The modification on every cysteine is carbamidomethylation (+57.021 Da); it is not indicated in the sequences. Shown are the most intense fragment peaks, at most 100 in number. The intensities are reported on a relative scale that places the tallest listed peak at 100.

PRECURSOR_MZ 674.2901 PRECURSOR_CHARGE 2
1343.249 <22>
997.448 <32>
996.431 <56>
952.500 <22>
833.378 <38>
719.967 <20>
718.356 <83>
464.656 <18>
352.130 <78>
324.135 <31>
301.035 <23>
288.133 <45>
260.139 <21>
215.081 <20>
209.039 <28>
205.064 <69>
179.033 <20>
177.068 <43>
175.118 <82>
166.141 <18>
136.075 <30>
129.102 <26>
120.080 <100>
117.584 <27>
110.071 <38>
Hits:
1. M(ox)GFYDGTTFHR (prob. 99%)
Modified residues: oxidation on M1; Chemical formula: C60H82N16O18S; Calculated mass: 1346.5714 Da; Matched intensity: 70%; Cleavages seen: 5 of 10; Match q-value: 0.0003; From protein: Peptidyl-prolyl cis-trans isomerase (ppiC, A0A0K2GG93); Position in protein: 58-68; Organism: Nitrospira moscoviensis; Residues the ladder does not order: M1-G2, G6-H10
Matched peaks: imm(H) at 110.071, imm(F) at 120.080, imm(Y) at 136.075, y1+ at 175.118, a2+ at 177.068, b2+ at 205.064, b3-CH4SO+ at 288.133, a3+ at 324.135, b3+ at 352.130, y6+ at 718.356, y7+ at 833.378, y8+ at 996.431

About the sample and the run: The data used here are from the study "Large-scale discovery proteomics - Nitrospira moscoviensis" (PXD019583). The sample under study is from Nitrospira moscoviensis. Protein digestion was performed with trypsin. Measurements were performed with Q Exactive as the instrument.